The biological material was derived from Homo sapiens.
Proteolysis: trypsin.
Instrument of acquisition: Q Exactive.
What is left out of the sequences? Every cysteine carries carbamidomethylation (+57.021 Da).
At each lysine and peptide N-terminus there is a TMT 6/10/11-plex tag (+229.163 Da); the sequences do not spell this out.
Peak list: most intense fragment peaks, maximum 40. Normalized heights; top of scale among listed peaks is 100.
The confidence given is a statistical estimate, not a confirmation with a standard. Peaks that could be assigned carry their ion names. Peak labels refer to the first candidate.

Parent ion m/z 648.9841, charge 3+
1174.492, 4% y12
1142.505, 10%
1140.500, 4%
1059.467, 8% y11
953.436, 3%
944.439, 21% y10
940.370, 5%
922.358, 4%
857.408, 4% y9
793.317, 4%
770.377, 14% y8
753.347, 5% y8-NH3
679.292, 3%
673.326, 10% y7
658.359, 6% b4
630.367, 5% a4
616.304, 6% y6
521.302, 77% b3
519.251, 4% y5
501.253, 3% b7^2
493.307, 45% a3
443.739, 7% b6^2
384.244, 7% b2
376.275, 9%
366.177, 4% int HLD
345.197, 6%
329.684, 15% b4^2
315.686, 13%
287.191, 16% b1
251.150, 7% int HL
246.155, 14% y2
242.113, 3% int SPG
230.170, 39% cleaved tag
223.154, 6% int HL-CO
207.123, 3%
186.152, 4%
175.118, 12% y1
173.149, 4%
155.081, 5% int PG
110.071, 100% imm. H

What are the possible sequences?
  GPHHLDN[+0.9840]SSPGPGSEAR: 99%

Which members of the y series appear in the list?
y1, y2, y5, y6, y7, y8, y9, y10, y11 and y12.

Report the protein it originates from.
Ataxin-2-like protein (ATXN2L, Q8WWM7), residues 383 to 399.

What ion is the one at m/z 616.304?
The peak at m/z 616.304 is y6: the last 6 residues (PGSEAR), charge 1+.